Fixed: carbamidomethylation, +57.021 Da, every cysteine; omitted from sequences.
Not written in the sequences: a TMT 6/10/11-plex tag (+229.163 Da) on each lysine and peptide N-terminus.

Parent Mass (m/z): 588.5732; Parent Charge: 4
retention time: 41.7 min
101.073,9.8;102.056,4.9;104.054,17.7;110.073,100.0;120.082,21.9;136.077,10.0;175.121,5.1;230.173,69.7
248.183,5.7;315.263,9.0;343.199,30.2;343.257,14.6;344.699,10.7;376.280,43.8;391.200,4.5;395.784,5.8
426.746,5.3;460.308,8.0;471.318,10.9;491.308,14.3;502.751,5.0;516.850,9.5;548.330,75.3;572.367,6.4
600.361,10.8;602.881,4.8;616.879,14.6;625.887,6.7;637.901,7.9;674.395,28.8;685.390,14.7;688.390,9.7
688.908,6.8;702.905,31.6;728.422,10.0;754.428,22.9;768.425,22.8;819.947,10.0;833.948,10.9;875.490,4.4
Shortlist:
1. IQEQFKN(deam)GMMHGDK, probability 99%
Modified residues: deamidation on N7; Calculated mass: 2350.2382 Da; Precursor error: +10.8 ppm; Intensity explained: 81%; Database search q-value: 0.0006
Fragment matches: y1 (376.280), y2 (491.308), y3 (548.330), y4 (685.390), y4²⁺ (343.199), y7²⁺ (502.751), b1 (343.257), b2 (471.318), b3 (600.361), b4 (728.422), b5 (875.490), b6²⁺ (616.879), b7²⁺ (674.395), b8²⁺ (702.905), b9²⁺ (768.425), b10²⁺ (833.948), a1 (315.263), a3 (572.367), Q immonium (101.073), E immonium (102.056), M immonium (104.054), H immonium (110.073), F immonium (120.082), cleaved tag (230.173)

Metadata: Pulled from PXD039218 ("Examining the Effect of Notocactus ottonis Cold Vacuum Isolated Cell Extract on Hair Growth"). Experimental condition: organism: Mus musculus; material: skin; treatment: vehicle (propylene glycol, ethanol, water); time: 1 week; fraction: 4. The protease used was trypsin. Fragmentation was carried out by HCD, with Q Exactive as the instrument.